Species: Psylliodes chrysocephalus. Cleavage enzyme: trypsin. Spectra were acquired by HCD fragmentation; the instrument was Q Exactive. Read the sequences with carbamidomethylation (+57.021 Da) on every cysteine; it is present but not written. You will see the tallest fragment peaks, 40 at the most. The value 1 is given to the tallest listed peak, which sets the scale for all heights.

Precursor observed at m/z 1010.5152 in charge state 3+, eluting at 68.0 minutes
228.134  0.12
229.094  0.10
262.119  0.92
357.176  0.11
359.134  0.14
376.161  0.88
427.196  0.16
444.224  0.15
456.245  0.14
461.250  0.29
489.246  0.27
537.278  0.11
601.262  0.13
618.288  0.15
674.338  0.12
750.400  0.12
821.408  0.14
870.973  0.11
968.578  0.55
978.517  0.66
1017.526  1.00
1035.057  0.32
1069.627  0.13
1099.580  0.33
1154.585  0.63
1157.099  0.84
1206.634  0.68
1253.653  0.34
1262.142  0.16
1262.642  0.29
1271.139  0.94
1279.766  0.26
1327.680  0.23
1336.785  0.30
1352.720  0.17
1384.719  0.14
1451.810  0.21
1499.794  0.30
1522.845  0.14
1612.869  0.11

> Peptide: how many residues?
25 residues.

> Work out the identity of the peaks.
- 537.28: y4
- 674.34: y5 +H
- 821.41: y6 +F
- 1017.53: y8 +PV
- 1154.59: y9 +H
- 1253.65: y10 +V
- 1352.72: y11 +V
- 1499.79: y12 +F
- 750.40: y12^2+
- 1612.87: y13 +I
- 870.97: y14^2+ +Q
- 978.52: y16^2+ +SQ
- 1035.06: y17^2+ +I
- 1099.58: y18^2+ +E
- 1157.10: y19^2+ +D
- 1206.63: y20^2+ +V
- 1271.14: y21^2+ +E
- 1327.68: y22^2+ +I
- 1384.72: y23^2+ +N
- 262.12: b2 +FN
- 376.16: b3 +N
- 489.25: b4 +I
- 618.29: b5 +E
- 1262.14: y21-H2O^2+
- 1262.64: y21-NH3^2+
- 359.13: b3-NH3
- 601.26: b5-NH3
- 461.25: a4
- 228.13: int NI
- 229.09: int NN
- 357.18: int NIE
- 456.25: int NIEV

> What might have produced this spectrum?
FNNIEVDEISQQIFVVHPVFHAYQR [99%]

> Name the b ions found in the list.
b2, b3, b4 and b5.

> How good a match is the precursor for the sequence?
The calculated value is m/z 1010.5138, and the resulting error is +1.4 ppm.

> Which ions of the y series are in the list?
y4, y5, y6, y8, y9, y10, y11, y12, y13, y14, y16, y17, y18, y19, y20, y21, y22 and y23.

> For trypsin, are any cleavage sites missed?
Missed cleavages: none.